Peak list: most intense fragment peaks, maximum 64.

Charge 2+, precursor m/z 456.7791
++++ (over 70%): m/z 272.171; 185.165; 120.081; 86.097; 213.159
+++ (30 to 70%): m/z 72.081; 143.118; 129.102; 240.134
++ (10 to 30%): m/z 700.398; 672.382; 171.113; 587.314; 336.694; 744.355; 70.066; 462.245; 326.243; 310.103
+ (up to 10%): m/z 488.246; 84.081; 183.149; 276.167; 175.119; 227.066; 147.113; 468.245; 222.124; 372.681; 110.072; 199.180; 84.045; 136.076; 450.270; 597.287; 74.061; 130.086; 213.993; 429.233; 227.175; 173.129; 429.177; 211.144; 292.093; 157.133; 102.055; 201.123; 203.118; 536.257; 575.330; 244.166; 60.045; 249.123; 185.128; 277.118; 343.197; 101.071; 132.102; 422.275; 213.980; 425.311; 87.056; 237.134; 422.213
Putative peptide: VIIVTDPR
Match probability: 99%
Molecular formula: C41H73N11O12
Calculated monoisotopic mass: 911.5440 Da
Matched intensity: 53%
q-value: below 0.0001
Source protein: Small ribosomal subunit protein uS2 (RPS0, J9VYP1)
Protein's organism: Cryptococcus neoformans
Precursor neutral mass: 911.544 Da
Explained peaks: 175.119 -> y1 +R; 272.171 -> y2 +P; 488.246 -> y4 +TD; 587.314 -> y5 +V; 700.398 -> y6 +I; 213.159 -> b2 +VI; 326.243 -> b3 +I; 425.311 -> b4 +V; 185.165 -> a2; 173.129 -> internal VT-28; 199.180 -> internal II-28; 201.123 -> internal VT; 227.175 -> internal II; 429.233 -> internal IVTD; 70.066 -> Imm-P; 72.081 -> Imm-V; 74.061 -> Imm-T; 86.097 -> Imm-L/I

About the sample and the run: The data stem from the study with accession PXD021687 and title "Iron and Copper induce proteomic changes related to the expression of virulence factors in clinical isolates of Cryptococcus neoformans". Sample from Cryptococcus neoformans VNI. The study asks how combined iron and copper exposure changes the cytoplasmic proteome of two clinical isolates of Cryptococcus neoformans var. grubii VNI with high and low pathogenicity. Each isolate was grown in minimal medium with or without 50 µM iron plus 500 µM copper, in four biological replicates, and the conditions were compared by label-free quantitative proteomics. Sample conditions: strain: clinical isolate 2807 (VNI); material: cytoplasmic protein extract of yeast cells; medium: minimal medium. Proteolytic enzyme: trypsin. Run on Q Exactive HF.